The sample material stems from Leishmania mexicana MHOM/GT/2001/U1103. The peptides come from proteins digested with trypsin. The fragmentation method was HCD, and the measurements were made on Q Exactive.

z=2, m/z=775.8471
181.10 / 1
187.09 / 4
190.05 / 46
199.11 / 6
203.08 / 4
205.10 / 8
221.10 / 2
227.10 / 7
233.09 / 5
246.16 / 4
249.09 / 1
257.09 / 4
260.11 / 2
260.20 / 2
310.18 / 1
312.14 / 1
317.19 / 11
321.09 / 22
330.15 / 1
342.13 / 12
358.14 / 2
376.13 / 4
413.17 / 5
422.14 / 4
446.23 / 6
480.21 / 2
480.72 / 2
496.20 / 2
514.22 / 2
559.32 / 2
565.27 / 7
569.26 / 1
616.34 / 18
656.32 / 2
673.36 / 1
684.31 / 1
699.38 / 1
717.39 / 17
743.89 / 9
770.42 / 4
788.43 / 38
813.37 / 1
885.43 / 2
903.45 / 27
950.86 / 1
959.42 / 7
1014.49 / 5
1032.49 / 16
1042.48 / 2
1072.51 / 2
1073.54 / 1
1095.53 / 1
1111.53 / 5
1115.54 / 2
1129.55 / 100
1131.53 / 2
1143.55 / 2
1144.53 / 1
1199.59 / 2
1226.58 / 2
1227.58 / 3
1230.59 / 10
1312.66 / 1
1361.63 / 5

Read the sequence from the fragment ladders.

Precursor: m/z 775.8471; charge: 2+; neutral mass: 1549.680 Da.

y series (read from the C-terminus; start 19.018, water plus a proton):
y2 246.16: +227.14 = possibly A + R, or L/I + N, or Q + V (order not shown)
y3 317.19: +71.03 = A
y4 446.23: +129.04 = E
y5 559.32: +113.09 = L/I
y6 616.34: +57.02 = G
y7 717.39: +101.05 = T
y8 788.43: +71.04 = A
y9 903.45: +115.02 = D
y10 1032.49: +129.04 = E
y11 1129.55: +97.06 = P
y12 1230.59: +101.04 = T
y13 1361.63: +131.04 = M
Taking the last y ion from MH+ leaves 189.06 = M(+15.99) with the terminal +42.01

The b series goes from the N-terminus, and its starting value is a proton (1.007):
b1 190.05: +189.04 = M(+15.99) with the terminal +42.01
b2 321.09: +131.04 = M
b3 422.14: +101.05 = T

From these steps alone: [Acetyl]-M[Oxidation]MTPEDATGLEA<227.14>. L is written for L/I.

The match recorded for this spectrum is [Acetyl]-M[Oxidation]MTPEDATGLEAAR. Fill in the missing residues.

The gap of 227.14 is AR, calculated 227.138.
Its calculated mass is 1549.675 Da, and the precursor gives 1549.680.

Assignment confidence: 98%
Labelled peaks: 181.10 internal TP-18, 190.05 b1, 199.11 internal TP, 205.10 internal MT-28, 227.10 internal PE, 233.09 internal MT, 246.16 y2, 257.09 b2-64, 312.14 internal MTP-18, 317.19 y3, 321.09 b2, 330.15 internal MTP, 342.13 internal PED, 358.14 b3-64, 413.17 internal PEDA, 422.14 b3, 446.23 y4, 514.22 internal PEDAT, 559.32 y5, 565.27 y11(2+), 616.34 y6, 699.38 y7-18, 717.39 y7, 770.42 y8-18, 788.43 y8, 903.45 y9, 1014.49 y10-18, 1032.49 y10, 1111.53 y11-18, 1129.55 y11, 1230.59 y12, 1361.63 y13